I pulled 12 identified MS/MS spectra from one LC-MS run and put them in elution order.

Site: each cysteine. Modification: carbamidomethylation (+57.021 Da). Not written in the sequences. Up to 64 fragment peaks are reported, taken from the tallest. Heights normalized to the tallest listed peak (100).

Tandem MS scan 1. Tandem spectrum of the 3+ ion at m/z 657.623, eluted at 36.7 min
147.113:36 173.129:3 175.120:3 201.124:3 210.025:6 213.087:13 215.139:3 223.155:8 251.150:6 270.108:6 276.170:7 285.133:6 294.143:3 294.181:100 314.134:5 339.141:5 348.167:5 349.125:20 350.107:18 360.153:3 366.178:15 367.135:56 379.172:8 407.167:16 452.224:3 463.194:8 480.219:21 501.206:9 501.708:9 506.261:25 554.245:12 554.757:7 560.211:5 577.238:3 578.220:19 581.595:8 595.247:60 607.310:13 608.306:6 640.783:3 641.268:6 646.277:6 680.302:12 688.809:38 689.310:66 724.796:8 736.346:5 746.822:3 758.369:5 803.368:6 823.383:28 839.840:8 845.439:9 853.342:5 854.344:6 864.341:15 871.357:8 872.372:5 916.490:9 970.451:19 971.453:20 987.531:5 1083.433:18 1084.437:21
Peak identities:
- 147.113: y1
- 294.181: y2
- 506.261: y4
- 607.310: y5
- 736.346: y6
- 823.383: y7
- 970.451: y8
- 688.809: y12^2+
- 367.135: b3
- 480.219: b4
- 595.247: b5
- 864.341: b8
- 501.206: b9^2+
- 276.170: y2-H2O
- 680.302: y12-NH3^2+
- 349.125: b3-H2O
- 350.107: b3-NH3
- 463.194: b4-NH3
- 577.238: b5-H2O
- 578.220: b5-NH3
- 339.141: a3
- 452.224: a4
- 213.087: internal-DP
- 223.155: internal-HI-CO
- 251.150: internal-HI
- 270.108: internal-DPG
- 285.133: internal-HF
- 314.134: internal-TPD
- 360.153: internal-PDF
- 366.178: internal-HID
- 407.167: internal-PGDH
- 641.268: internal-PGDHFS
- 501.708: b9^2+ M+1
- 971.453: y8 M+1
Best match: DNHIDPGDHFSETPDFK (near certain, 99%)
Mods: none; Protein: nicotinamidase (RAM_39660, A0A9R0P536); Species: Amycolatopsis mediterranei

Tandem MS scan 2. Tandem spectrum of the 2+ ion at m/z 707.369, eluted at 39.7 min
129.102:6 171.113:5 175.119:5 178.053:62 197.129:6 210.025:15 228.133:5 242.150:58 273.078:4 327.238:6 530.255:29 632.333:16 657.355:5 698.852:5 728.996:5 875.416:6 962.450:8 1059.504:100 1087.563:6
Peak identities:
- 175.119: y1
- 632.333: y6
- 875.416: y9
- 962.450: y10
- 1059.504: y11
- 530.255: y11^2+
- 242.150: b3
- 698.852: p-NH3^2+
- 171.113: internal-GL
Best match: AGLLPSGADVAEASR (very likely, 90%)
Mods: none; Protein: Chromosome segregation ATPase (RAM_14190, A0A9R0NVD5); Species: Amycolatopsis mediterranei

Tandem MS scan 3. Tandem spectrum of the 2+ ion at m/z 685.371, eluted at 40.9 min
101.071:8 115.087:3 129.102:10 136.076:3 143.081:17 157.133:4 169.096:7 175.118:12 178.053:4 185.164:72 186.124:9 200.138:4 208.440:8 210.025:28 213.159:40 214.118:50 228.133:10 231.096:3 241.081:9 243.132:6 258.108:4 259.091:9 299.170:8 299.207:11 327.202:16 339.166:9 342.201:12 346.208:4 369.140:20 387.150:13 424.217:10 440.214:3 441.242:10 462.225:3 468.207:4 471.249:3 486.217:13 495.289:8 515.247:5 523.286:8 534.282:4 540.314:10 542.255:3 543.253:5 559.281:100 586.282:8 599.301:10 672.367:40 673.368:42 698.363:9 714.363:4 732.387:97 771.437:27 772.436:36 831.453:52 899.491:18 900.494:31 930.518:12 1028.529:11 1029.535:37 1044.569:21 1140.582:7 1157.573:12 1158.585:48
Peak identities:
- 175.118: y1
- 462.225: y4
- 559.281: y5
- 672.367: y6
- 771.437: y7
- 899.491: y8
- 1028.529: y9
- 1157.573: y10
- 213.159: b2
- 342.201: b3
- 471.249: b4
- 599.301: b5
- 698.363: b6
- 542.255: y5-NH3
- 441.242: y8-H2O^2+
- 185.164: a2
- 369.140: internal-EEQ-H2O
- 387.150: internal-EEQ
- 486.217: internal-EEQV
- 101.071: imm Q
Best match: VIEEQVIPASER (near certain, 99%)
Mods: none; Protein: Aldo/keto reductase (RAM_11130, A0A9R0NU85); Species: Amycolatopsis mediterranei
Probable co-eluting peptide: AAALNVVPTSTGAAK/2 at m/z 685.89, with b2 143.081, b3 214.118, b4 327.202, y4 346.208, b6 540.314, y8 732.387, y9 831.453, y10 930.518, y11 1044.569

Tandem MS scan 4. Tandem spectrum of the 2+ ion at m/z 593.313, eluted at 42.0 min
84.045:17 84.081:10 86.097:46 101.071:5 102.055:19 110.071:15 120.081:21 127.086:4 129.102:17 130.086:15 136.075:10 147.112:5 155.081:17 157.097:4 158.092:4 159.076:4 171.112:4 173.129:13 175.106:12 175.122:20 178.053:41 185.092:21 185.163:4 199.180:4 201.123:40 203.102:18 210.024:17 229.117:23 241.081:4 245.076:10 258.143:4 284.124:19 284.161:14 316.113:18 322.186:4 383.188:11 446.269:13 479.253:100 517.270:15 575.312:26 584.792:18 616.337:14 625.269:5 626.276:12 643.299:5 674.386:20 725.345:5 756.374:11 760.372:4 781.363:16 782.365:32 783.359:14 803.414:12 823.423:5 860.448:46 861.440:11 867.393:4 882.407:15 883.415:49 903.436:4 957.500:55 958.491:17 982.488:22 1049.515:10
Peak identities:
- 175.122: y1
- 446.269: y4
- 575.312: y5
- 674.386: y6
- 803.414: y7
- 860.448: y8
- 957.500: y9
- 479.253: y9^2+
- 229.117: b2
- 383.188: b4
- 158.092: y1-NH3
- 201.123: a2
- 584.792: p-NH3^2+
- 127.086: internal-PG-CO
- 155.081: internal-PG
- 159.076: internal-SA
- 284.124: internal-EPG
- 84.045: imm E-H2O
- 86.097: imm L/I
- 102.055: imm E
Best match: VEPGEVESALR (very likely, 90%)
Mods: none; Protein: Non-ribosomal peptide synthetase (RAM_32020, A0A9R0P1Z2); Species: Amycolatopsis mediterranei

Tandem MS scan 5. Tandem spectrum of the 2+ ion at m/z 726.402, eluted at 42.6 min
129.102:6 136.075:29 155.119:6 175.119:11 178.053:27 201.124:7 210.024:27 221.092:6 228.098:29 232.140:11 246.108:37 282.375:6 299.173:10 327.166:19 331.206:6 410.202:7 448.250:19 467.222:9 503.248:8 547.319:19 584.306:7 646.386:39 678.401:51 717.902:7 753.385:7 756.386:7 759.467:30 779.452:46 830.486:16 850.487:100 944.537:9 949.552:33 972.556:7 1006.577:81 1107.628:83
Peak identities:
- 175.119: y1
- 232.140: y2
- 331.206: y3
- 678.401: y6
- 779.452: y7
- 850.487: y8
- 949.552: y9
- 1006.577: y10
- 1107.628: y11
- 246.108: b3
- 503.248: b6
- 228.098: b3-H2O
- 327.166: b4-H2O
- 584.306: b7-H2O
- 756.386: b9-H2O
- 201.124: internal-TV
Best match: SGTVTGVATPLHVGR (near certain, 99%)
Mods: none; Protein: Aromatic compounds degradation protein paaI (RAM_31465, A0A9R0P1V0); Species: Amycolatopsis mediterranei

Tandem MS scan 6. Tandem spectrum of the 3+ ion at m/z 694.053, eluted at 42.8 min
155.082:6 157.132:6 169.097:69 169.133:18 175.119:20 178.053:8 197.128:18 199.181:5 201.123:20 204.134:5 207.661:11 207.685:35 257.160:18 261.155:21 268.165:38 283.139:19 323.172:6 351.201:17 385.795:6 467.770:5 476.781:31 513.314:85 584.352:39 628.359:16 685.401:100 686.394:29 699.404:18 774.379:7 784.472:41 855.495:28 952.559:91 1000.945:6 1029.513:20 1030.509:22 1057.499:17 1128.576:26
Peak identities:
- 175.119: y1
- 513.314: y5
- 257.160: y5^2+
- 584.352: y6
- 685.401: y7
- 784.472: y8
- 855.495: y9
- 952.559: y10
- 476.781: y10^2+
- 628.359: b6
- 699.404: b7
- 1029.513: b11
- 1128.576: b12
- 467.770: y10-H2O^2+
- 155.082: internal-PG
- 169.097: internal-PA
- 169.133: internal-VP-CO
- 197.128: internal-VP
- 201.123: internal-VT
- 268.165: internal-VPA
- 1030.509: b11 M+1
Best match: DKVTALAGTGDVPAVTAPGALR (very likely, 90%)
Mods: none; Protein: Holliday junction branch migration complex subunit RuvA (ruvA, A0A9R0P085); Species: Amycolatopsis mediterranei

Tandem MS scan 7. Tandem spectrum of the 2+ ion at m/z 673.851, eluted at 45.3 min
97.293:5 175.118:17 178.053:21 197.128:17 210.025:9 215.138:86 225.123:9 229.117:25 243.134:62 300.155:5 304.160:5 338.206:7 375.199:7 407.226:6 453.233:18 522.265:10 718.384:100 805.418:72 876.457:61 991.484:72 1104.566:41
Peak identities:
- 175.118: y1
- 304.160: y2
- 375.199: y3
- 522.265: y4
- 718.384: y6
- 805.418: y7
- 876.457: y8
- 991.484: y9
- 1104.566: y10
- 243.134: b2
- 225.123: b2-H2O
- 338.206: b3-H2O
- 453.233: b4-H2O
- 215.138: a2
- 197.128: internal-PV
- 229.117: internal-LD
- 300.155: internal-LDA
Best match: ELLDASPVFAER (near certain, 99%)
Mods: none; Protein: 6-deoxyerythronolide-B synthase (RAM_03165, A0A9R0NR65); Species: Amycolatopsis mediterranei

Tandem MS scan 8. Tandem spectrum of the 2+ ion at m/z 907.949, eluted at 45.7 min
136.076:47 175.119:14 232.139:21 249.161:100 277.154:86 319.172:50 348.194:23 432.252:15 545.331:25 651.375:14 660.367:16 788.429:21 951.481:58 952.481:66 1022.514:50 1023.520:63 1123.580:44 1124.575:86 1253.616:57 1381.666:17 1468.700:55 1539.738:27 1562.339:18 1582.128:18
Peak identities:
- 175.119: y1
- 232.139: y2
- 319.172: y3
- 432.252: y4
- 545.331: y5
- 660.367: y6
- 788.429: y7
- 951.481: y8
- 1022.514: y9
- 1123.580: y10
- 277.154: b2
- 348.194: b3
- 249.161: a2
- 136.076: imm Y
- 952.481: y8 M+1
- 1023.520: y9 M+1
Best match: IYASQETAYQDLLSGR (near certain, 99%)
Mods: none; Protein: Oligopeptide/dipeptide ABC transporter periplasmic protein (RAM_42085, A0A9R0UDA5); Species: Amycolatopsis mediterranei

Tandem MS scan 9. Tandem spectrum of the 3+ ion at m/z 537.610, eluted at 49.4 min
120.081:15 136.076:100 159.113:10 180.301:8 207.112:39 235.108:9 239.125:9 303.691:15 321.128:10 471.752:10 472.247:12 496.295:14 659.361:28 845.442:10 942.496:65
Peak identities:
- 496.295: y4
- 659.361: y5
- 845.442: y6
- 942.496: y7
- 471.752: y7^2+
- 235.108: b2
- 207.112: a2
- 120.081: imm F
- 136.076: imm Y
Best match: YASVTFPWYALHR (very likely, 90%)
Mods: none; Protein: Pyridoxine/pyridoxamine 5'-phosphate oxidase (pdxH, A0A9R0P6F0); Species: Amycolatopsis mediterranei

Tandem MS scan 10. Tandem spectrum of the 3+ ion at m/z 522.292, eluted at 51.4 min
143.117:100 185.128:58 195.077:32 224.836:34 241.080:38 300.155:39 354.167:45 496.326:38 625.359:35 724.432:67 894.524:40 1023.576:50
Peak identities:
- 496.326: y4
- 625.359: y5
- 724.432: y6
- 894.524: y8
- 1023.576: y9
- 241.080: b2-H2O
- 354.167: b3-H2O
- 185.128: internal-IA
- 300.155: internal-AVE
Best match: EEIAVEAVVEHLVK (very likely, 90%)
Mods: none; Protein: Proline--tRNA ligase (proS, A0A9R0U7E2); Species: Amycolatopsis mediterranei

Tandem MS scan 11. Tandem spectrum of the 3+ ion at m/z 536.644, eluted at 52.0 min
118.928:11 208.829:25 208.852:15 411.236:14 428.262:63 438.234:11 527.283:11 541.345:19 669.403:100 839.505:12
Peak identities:
- 428.262: y4
- 541.345: y5
- 669.403: y7
- 839.505: y9
- 527.283: b6
- 411.236: y4-NH3
- 438.234: b5-H2O
Best match: ELAAAALEGIGAIPGVR (very likely, 90%)
Mods: none; Protein: Cysteine desulfurase (RAM_14395, A0A9R0NVE9); Species: Amycolatopsis mediterranei

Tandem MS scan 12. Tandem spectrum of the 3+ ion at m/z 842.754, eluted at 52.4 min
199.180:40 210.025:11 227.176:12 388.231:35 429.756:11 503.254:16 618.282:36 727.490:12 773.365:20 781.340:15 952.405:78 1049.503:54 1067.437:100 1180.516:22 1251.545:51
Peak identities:
- 388.231: y3
- 503.254: y4
- 618.282: y5
- 781.340: y6
- 952.405: y8
- 1067.437: y9
- 1180.516: y10
- 1251.545: y11
- 227.176: b2
- 1049.503: b10
- 199.180: a2
Best match: ILTTAVYDGDLIAIDGNYDDVNR (very likely, 90%)
Mods: none; Protein: Threonine synthase (RAM_34305, A0A9R0P324); Species: Amycolatopsis mediterranei

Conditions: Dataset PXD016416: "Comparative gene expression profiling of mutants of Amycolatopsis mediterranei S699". The sample was obtained from Amycolatopsis mediterranei S699. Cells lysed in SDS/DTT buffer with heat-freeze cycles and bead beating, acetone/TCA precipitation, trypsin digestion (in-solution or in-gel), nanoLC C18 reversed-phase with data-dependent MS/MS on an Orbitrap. Digestion enzyme: trypsin. The mass spectrometer was Q Exactive.